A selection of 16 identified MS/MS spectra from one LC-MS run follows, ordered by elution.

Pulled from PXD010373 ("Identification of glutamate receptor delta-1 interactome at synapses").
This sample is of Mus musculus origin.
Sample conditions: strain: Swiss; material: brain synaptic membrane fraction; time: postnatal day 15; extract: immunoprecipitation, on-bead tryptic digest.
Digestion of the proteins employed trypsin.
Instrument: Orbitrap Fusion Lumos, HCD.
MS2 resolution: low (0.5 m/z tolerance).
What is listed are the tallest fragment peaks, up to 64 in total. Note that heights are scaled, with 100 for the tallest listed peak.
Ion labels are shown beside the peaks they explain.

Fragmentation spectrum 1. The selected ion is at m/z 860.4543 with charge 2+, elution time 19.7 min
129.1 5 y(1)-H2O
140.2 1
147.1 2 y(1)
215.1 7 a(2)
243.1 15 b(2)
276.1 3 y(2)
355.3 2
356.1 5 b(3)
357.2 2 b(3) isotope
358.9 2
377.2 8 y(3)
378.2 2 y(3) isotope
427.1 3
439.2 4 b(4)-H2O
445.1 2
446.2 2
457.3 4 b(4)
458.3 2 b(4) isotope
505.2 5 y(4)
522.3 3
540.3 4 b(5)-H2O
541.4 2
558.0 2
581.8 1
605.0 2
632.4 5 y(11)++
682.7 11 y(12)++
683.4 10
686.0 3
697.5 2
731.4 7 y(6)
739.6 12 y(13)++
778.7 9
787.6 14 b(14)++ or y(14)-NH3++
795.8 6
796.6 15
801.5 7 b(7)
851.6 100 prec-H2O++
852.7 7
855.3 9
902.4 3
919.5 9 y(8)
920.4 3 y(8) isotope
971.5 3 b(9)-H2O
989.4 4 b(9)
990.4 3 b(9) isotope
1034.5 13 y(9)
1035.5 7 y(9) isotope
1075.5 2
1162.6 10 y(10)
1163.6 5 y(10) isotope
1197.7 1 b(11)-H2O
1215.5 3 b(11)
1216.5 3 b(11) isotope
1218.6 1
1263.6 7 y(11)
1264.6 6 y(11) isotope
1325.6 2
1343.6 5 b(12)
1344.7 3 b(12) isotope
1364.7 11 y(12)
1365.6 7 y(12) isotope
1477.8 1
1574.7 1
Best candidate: ELITTKDTSPEKTEK
Confidence in the match: 99%
Calculated monoisotopic mass: 1718.8938 Da
Share of listed intensity explained: 78%
Bond coverage: 11 of 14
Taxon: Mus musculus
Order not fixed by the main ion series: E1-L2, T8-S9, P10-E11

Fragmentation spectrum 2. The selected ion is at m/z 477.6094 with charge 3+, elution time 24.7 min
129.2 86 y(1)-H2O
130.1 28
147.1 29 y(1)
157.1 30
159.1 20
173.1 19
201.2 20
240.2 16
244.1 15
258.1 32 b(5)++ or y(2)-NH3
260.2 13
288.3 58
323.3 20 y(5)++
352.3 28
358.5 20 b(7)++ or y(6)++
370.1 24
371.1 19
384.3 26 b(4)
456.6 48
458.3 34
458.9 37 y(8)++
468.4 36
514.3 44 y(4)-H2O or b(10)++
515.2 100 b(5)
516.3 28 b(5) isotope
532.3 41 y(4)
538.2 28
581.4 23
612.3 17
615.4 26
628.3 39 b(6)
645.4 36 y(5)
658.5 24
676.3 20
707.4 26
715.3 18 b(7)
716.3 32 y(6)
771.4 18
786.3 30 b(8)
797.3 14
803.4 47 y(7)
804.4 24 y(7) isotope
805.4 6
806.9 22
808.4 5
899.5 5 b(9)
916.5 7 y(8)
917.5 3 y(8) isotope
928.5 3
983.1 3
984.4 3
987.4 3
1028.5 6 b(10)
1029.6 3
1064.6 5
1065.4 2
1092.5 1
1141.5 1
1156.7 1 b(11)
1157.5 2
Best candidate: GRAVMISAIEKQK
Confidence in the match: 99%
Calculated monoisotopic mass: 1429.8075 Da
Share of listed intensity explained: 52%
Bond coverage: 9 of 12
Taxon: Mus musculus
Order not fixed by the main ion series: G1-V4

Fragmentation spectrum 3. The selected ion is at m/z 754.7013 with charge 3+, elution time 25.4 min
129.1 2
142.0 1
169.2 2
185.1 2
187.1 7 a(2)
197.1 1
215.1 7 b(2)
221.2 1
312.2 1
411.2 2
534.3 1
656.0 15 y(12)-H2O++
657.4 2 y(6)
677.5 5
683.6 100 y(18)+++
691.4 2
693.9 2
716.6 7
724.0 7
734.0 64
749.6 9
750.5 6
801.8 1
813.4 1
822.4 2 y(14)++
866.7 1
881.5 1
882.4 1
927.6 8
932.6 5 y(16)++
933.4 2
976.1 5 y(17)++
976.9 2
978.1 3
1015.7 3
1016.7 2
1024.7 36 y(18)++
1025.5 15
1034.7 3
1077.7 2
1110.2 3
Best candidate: LTPSGYEWGRQNTDKGNNPK
Confidence in the match: 90%
Calculated monoisotopic mass: 2261.0825 Da
Share of listed intensity explained: 52%
Bond coverage: 5 of 19
Taxon: Mus musculus
Order not fixed by the main ion series: L1-T2, G5-Y6, E7-D14, K15-K20

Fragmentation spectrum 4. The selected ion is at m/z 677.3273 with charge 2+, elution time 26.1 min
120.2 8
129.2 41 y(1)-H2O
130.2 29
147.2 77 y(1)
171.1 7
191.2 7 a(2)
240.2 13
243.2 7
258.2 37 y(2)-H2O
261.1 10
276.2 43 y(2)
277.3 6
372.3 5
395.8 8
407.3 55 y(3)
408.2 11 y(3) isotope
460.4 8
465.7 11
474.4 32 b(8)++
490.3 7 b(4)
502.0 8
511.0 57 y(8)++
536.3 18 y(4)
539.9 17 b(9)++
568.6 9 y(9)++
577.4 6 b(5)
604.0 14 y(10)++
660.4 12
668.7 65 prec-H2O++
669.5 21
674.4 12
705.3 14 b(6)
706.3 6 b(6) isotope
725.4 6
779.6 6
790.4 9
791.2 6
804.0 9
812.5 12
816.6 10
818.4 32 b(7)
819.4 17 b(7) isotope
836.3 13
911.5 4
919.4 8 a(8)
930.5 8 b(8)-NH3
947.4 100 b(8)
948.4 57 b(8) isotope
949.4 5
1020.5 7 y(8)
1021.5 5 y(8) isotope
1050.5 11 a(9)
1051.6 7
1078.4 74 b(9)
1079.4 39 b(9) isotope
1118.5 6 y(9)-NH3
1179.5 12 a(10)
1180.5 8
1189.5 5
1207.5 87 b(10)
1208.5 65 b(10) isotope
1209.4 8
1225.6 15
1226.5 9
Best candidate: FADRSQLEMEK
Confidence in the match: 99%
Calculated monoisotopic mass: 1352.6395 Da
Share of listed intensity explained: 78%
Bond coverage: 10 of 10
Taxon: Mus musculus
Order not fixed by the main ion series: none

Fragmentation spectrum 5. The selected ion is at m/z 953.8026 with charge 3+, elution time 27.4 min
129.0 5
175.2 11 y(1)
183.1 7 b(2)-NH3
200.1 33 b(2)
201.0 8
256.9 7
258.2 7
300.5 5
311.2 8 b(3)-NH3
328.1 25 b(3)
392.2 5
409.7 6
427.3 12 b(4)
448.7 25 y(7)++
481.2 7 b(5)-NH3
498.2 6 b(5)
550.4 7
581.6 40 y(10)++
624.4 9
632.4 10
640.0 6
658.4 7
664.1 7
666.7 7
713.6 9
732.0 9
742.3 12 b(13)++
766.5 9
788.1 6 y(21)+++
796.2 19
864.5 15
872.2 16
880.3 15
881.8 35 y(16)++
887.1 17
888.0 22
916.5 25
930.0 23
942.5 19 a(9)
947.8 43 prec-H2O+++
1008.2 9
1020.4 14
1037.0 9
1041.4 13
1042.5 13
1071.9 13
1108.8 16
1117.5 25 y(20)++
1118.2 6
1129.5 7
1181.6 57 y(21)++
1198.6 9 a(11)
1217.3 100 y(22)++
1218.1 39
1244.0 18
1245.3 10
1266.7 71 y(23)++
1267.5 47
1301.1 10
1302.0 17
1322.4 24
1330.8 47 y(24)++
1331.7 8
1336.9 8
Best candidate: AQQVAEQQSQQEQGGTPPAPHSPFRR
Confidence in the match: 90%
Calculated monoisotopic mass: 2858.3808 Da
Share of listed intensity explained: 52%
Bond coverage: 10 of 25
Taxon: Mus musculus
Order not fixed by the main ion series: A1-Q2, Q7-Q10, Q11-Q13, G14-T16, P17-A19, P20-R25

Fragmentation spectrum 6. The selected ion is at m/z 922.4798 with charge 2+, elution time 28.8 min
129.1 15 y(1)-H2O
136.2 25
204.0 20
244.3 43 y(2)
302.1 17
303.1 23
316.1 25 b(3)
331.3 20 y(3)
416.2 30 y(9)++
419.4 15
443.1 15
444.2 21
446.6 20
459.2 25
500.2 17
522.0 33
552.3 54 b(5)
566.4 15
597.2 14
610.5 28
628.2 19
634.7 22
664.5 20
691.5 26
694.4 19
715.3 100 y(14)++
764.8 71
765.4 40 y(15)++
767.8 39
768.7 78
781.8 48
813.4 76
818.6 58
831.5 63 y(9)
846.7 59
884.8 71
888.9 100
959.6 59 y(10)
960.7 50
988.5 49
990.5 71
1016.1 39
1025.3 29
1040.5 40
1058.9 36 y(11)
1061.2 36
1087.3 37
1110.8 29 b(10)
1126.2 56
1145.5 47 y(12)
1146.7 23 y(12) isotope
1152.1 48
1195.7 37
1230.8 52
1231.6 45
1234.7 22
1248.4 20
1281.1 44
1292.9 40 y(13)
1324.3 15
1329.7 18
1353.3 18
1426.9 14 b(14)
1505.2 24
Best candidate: ISDVHFSVKPSASASSPK
Confidence in the match: 99%
Calculated monoisotopic mass: 1842.9476 Da
Share of listed intensity explained: 27%
Bond coverage: 11 of 17
Order not fixed by the main ion series: I1-D3, S11-A14, P17-K18

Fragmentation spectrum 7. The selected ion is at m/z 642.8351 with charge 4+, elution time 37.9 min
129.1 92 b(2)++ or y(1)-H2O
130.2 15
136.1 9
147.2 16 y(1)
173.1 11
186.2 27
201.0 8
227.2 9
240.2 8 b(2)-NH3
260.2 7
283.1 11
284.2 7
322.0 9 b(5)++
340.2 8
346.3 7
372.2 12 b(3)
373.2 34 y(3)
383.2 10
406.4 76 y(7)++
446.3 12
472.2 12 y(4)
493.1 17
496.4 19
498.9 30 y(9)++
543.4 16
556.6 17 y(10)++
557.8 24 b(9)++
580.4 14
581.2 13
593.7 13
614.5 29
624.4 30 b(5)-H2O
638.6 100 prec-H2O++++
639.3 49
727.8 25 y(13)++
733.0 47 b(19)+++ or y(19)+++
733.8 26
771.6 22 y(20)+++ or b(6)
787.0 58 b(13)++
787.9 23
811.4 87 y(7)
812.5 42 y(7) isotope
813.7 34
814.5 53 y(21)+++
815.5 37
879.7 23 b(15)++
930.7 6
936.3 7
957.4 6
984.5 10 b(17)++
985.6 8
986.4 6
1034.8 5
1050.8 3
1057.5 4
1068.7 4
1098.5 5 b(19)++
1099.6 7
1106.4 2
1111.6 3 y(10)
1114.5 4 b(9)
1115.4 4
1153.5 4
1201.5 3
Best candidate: KQDNRETIELTEDGKPLEVPEK
Confidence in the match: 99%
Calculated monoisotopic mass: 2567.3079 Da
Share of listed intensity explained: 63%
Bond coverage: 11 of 21
Taxon: Mus musculus
Order not fixed by the main ion series: Q2-D3, N4-R5, E6-E9, L10-E12, G14-K15, P16-L17, P20-E21

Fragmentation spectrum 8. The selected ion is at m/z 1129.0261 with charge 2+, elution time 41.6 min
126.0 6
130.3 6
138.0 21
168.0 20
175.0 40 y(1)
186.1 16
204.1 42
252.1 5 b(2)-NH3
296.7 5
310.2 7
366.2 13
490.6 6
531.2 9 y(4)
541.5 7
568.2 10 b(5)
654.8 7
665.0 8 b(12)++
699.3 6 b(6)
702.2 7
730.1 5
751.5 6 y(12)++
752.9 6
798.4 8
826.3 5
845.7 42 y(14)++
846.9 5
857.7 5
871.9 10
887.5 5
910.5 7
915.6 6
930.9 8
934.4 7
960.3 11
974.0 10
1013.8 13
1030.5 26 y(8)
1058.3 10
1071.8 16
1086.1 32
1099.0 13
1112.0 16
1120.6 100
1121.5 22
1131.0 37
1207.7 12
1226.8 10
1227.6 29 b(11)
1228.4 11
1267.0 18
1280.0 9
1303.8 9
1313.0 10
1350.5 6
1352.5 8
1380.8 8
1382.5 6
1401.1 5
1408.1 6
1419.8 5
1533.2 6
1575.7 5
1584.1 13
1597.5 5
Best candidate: HMALDMGNEIDTQNRQIDR
Confidence in the match: 90%
Calculated monoisotopic mass: 2256.0375 Da
Share of listed intensity explained: 21%
Bond coverage: 7 of 18
Taxon: Mus musculus
Order not fixed by the main ion series: H1-D5, N8-D11, Q13-R15, Q16-D18

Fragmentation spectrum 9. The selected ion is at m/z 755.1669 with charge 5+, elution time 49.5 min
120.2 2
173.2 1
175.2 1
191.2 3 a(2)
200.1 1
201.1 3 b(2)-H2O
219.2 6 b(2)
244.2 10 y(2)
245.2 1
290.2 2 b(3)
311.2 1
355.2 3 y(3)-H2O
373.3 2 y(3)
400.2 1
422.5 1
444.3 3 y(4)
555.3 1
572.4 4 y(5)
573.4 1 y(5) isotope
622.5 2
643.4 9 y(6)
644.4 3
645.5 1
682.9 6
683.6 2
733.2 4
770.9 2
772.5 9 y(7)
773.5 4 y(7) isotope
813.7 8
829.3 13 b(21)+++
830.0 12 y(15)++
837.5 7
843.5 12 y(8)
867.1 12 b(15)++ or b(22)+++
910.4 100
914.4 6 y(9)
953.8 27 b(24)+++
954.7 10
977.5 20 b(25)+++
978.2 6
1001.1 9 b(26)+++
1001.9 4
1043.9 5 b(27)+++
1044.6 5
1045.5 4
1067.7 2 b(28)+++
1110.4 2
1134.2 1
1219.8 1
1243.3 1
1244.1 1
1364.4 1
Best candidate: FAAPAQPEEERRPRPHDEELEIEMAAEAQAEPK
Confidence in the match: 90%
Calculated monoisotopic mass: 3770.7959 Da
Share of listed intensity explained: 50%
Bond coverage: 12 of 32
Taxon: Mus musculus
Order not fixed by the main ion series: F1-A2, P4-E18, E19-E21, I22-M24, P32-K33

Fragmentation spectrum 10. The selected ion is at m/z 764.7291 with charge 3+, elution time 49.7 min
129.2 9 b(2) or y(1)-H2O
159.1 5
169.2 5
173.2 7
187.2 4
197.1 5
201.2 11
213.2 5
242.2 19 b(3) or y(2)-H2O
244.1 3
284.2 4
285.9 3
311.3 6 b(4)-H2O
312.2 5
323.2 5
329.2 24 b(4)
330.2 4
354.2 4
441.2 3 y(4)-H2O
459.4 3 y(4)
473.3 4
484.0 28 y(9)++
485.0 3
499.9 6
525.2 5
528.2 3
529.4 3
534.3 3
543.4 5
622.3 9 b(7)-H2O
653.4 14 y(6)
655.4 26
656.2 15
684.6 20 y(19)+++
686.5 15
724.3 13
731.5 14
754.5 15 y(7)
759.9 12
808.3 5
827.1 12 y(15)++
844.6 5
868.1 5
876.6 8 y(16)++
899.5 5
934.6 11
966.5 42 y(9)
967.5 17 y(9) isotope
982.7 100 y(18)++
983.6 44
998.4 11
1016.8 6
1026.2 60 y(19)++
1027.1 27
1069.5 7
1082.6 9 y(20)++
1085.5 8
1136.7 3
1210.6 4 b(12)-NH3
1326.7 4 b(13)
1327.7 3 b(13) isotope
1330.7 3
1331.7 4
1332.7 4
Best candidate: GAISPDVESQDKVPDTPPAQLK
Confidence in the match: 90%
Calculated monoisotopic mass: 2291.1645 Da
Share of listed intensity explained: 54%
Bond coverage: 9 of 21
Taxon: Mus musculus
Order not fixed by the main ion series: G1-A2, P5-D6, E8-V13, P14-D15, A19-K22

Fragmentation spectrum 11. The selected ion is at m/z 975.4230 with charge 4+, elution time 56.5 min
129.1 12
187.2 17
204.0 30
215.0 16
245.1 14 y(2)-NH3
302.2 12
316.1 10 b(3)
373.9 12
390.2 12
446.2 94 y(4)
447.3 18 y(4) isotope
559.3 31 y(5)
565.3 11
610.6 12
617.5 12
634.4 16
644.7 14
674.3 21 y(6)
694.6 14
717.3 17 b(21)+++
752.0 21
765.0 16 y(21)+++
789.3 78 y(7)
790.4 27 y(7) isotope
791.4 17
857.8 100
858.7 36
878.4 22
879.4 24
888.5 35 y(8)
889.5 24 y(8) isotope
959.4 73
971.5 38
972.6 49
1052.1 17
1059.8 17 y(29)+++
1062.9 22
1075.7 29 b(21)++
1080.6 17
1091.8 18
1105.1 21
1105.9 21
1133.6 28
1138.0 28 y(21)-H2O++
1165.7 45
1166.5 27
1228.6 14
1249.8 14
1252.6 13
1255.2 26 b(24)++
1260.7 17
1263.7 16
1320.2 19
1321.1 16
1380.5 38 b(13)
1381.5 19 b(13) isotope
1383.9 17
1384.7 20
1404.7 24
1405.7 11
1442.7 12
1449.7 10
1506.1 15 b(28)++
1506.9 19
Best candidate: TDVLGVHEAEAEEPEAGKSEAEDDEEDEVDDLPSSR
Confidence in the match: 90%
Calculated monoisotopic mass: 3897.6672 Da
Share of listed intensity explained: 36%
Bond coverage: 11 of 35
Taxon: Mus musculus
Order not fixed by the main ion series: T1-V3, L4-H7, E8-E13, P14-E15, A16-A21, E22-D24, E25-E28, P33-R36

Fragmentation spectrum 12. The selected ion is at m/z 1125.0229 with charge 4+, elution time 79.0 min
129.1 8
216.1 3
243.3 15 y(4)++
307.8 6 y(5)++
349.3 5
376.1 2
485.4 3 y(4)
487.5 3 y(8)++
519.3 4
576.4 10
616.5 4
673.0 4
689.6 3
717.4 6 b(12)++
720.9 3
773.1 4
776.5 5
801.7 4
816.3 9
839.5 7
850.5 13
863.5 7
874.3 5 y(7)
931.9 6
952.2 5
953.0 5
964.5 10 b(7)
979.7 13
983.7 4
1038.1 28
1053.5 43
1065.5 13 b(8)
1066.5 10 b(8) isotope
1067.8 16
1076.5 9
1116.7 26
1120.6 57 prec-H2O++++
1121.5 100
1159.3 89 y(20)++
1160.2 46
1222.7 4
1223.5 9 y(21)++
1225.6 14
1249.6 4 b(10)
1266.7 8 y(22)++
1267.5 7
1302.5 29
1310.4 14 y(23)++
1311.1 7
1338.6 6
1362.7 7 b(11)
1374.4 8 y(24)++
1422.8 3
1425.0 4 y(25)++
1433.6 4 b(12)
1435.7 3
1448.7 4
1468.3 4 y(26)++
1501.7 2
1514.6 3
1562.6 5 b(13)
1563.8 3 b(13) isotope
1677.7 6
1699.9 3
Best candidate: [+42.0106]-MDFQERDTPSLAESTQSSKPSSTQQASELWEVMEEPRGR
Confidence in the match: 90%
Calculated monoisotopic mass: 4496.0496 Da
Share of listed intensity explained: 37%
Bond coverage: 16 of 38
Taxon: Mus musculus
Order not fixed by the main ion series: M1-D7, P9-S10, P20-E31, M33-E34, P36-R39

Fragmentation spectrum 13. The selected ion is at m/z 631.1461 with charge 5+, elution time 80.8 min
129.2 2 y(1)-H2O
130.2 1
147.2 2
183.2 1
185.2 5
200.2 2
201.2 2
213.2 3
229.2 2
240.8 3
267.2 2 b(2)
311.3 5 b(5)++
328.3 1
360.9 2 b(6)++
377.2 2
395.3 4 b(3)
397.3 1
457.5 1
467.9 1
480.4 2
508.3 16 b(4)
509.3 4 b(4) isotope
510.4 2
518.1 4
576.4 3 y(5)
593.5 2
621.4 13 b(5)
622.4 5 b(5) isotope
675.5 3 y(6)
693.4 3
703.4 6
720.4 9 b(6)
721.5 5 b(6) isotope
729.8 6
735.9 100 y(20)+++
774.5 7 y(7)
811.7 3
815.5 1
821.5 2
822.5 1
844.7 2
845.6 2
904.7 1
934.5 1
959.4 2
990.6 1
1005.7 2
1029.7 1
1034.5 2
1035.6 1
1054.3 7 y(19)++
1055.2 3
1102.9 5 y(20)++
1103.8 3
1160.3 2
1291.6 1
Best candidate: HEQILVLDPPSDLKFKGPFTDVVTTNLK
Confidence in the match: 99%
Calculated monoisotopic mass: 3150.6965 Da
Share of listed intensity explained: 69%
Bond coverage: 10 of 27
Taxon: Mus musculus
Order not fixed by the main ion series: H1-E2, L7-D8, P10-D21, T24-K28

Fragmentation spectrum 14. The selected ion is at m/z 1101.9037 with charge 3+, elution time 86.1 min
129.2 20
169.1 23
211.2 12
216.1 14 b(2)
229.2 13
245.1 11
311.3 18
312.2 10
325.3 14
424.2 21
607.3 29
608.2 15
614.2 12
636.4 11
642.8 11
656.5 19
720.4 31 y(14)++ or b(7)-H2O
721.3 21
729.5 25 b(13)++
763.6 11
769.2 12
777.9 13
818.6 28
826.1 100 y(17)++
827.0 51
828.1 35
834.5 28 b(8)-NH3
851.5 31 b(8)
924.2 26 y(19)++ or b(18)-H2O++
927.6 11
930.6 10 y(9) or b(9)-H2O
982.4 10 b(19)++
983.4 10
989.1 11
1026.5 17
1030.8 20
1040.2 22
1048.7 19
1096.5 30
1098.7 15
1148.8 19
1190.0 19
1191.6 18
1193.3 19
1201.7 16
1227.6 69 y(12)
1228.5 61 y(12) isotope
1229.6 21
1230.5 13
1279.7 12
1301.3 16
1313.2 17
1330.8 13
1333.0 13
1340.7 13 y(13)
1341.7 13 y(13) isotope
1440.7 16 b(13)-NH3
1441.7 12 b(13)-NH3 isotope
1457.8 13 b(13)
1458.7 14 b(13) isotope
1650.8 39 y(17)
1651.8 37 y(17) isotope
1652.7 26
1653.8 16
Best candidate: QSPVKTPIPM[+15.9949]SFQPVPGGVLPEALDTSHGTSI
Confidence in the match: 90%
Calculated monoisotopic mass: 3302.6857 Da
Share of listed intensity explained: 41%
Bond coverage: 6 of 31
Taxon: Mus musculus
Order not fixed by the main ion series: Q1-S2, P3-I8, P9-Q13, P14-V15, P16-V19, P21-I32

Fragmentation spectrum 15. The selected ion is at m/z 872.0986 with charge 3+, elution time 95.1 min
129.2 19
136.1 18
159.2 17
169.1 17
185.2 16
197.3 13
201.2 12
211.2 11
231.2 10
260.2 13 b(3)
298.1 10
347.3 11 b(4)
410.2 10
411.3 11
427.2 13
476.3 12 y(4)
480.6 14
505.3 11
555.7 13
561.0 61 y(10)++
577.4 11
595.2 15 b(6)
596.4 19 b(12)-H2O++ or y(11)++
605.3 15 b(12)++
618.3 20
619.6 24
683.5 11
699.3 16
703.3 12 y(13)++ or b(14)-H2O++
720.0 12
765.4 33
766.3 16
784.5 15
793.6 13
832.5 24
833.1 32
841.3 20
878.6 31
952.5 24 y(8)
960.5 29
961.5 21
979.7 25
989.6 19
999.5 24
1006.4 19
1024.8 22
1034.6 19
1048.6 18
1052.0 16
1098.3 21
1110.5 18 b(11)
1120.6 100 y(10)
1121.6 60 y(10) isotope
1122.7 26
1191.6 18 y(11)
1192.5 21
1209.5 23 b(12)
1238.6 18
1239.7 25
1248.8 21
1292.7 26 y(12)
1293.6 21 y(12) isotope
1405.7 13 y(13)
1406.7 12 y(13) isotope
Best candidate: GMASFTGSEQNVLTAPAIEFSSLEK
Confidence in the match: 90%
Calculated monoisotopic mass: 2613.2632 Da
Share of listed intensity explained: 36%
Bond coverage: 10 of 24
Taxon: Mus musculus
Order not fixed by the main ion series: G1-A3, F5-T6, G7-N11, P16-A17, I18-S21, S22-K25

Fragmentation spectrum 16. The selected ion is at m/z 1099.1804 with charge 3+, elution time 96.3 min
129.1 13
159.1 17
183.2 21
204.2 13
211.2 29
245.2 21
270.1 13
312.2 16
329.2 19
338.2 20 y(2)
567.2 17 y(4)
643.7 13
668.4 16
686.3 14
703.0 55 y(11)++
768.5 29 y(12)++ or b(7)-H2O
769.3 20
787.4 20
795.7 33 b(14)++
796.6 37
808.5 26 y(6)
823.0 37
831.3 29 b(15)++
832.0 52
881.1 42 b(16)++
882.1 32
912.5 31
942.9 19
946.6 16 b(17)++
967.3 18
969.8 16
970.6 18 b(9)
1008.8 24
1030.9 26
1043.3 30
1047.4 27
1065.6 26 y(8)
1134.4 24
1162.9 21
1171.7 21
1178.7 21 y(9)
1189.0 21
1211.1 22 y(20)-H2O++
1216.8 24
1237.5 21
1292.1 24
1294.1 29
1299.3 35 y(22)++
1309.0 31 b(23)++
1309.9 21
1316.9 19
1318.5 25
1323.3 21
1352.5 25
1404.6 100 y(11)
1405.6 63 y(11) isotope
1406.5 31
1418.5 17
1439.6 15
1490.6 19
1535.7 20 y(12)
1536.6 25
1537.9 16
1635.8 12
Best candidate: NSEDPRSALYEAQEAVMPEIQEQINDYR
Confidence in the match: 90%
Calculated monoisotopic mass: 3294.5099 Da
Share of listed intensity explained: 37%
Bond coverage: 12 of 27
Taxon: Mus musculus
Order not fixed by the main ion series: N1-R6, S7-L9, Y10-E14, P18-E19, Q21-E22, N25-D26, Y27-R28